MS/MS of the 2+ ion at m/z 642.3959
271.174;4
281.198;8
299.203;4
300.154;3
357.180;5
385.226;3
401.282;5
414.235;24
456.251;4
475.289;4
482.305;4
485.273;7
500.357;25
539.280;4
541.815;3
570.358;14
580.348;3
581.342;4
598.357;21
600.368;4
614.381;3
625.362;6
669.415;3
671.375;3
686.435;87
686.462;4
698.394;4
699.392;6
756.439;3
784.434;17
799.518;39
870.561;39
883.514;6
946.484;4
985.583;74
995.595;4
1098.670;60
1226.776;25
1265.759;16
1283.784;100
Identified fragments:
- 271.174: y2-NH3
- 281.198: b3-H2O
- 300.154: internal LDA
- 401.282: y3
- 414.235: b4
- 485.273: b5
- 500.357: y4
- 570.358: a6
- 580.348: b6-H2O
- 598.357: b6
- 669.415: y5-NH3
- 686.435: y5
- 756.439: a7
- 784.434: b7
- 799.518: y6
- 870.561: y7
- 883.514: b8
- 985.583: y8
- 1098.670: y9
- 1226.776: y10
- 1283.784: p
Top hit: GKLDALWVLLR
P(correct): 99%
Modified residues: none
Formula: C61H102N16O14
Monoisotopic mass: 1282.7761 Da
Precursor mass error: +0.9 ppm
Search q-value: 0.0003
Residues the ladder does not order: L9-R11

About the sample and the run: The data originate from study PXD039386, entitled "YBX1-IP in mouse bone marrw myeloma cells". In terms of species, the sample is from Mus musculus. Cell lysis, YBX1 immunoprecipitation, SDS-PAGE, in-gel reduction (DTT), alkylation (iodoacetamide) and trypsin digestion, peptide extraction with acetonitrile/formic acid; LC-MS/MS on Q Exactive HF. The proteins were cleaved with trypsin. Mass spectrometer: Q Exactive HF. Fragmentation method: CID.